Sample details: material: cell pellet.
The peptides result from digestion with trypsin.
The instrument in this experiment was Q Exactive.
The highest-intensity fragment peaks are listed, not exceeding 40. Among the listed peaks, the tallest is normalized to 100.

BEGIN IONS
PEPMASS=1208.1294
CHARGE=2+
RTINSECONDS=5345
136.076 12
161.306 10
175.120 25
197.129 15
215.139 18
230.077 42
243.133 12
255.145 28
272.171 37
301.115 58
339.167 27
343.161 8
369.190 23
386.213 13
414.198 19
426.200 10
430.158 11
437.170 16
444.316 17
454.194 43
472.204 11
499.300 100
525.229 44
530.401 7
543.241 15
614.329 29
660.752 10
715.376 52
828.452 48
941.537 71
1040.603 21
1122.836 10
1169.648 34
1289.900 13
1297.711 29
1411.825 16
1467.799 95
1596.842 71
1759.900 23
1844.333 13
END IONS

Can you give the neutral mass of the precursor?
From (m/z − 1.00728) × 2 we get 2414.244 Da.

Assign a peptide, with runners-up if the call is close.
EINDALYEGLQEVLLTDINPR
Estimated confidence: 0.99

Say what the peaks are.
136.08 imm(Y), 175.12 y1, 215.14 a2, 230.08 int. ND, 243.13 b2, 255.15 y2-17, 272.17 y2, 301.12 int. NDA, 339.17 b3-18, 343.16 int. IND, 369.19 y3-17, 386.21 y3, 414.20 int. INDA, 454.19 b4-18, 472.20 b4, 499.30 y4, 525.23 b5-18, 543.24 b5, 614.33 y5, 715.38 y6, 828.45 y7, 941.54 y8, 1040.60 y9, 1169.65 y10, 1297.71 y11, 1467.80 y13, 1596.84 y14, 1759.90 y15

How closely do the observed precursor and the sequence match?
We calculate m/z 1208.1237, so the error is +4.7 ppm.

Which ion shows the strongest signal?
m/z: 499.300 | Ion: y4 | Description: the last 4 residues (INPR), charge 1+